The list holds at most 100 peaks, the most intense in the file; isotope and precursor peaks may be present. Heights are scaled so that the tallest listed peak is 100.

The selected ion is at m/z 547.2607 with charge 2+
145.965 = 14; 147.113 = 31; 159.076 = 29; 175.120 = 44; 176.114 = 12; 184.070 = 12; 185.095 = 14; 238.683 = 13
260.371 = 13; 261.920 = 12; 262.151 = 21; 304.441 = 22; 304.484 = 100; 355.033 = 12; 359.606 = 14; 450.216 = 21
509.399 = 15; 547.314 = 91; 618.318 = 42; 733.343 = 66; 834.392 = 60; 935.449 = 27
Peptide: SATTDNEISR - 0.99
Theoretical neutral mass: 1092.5047 Da
Precursor error: +1.9 ppm
Matched intensity: 42%
Backbone bonds with an ion: 6 of 9
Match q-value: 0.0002
Protein: Vezatin (VEZT, Q9HBM0)
Fragment annotation:
175.120 → y1
262.151 → y2
618.318 → y5
733.343 → y6
834.392 → y7
935.449 → y8
159.076 → b2

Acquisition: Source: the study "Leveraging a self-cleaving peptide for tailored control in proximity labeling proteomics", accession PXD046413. Sample source (organism): Homo sapiens. The sample: material: cells; extract: streptavidin pull-down of biotinylated proteins. Protease: trypsin. Measurements were performed with Q Exactive HF as the instrument. The software merged each recognised isotope cluster into one peak at charge 1.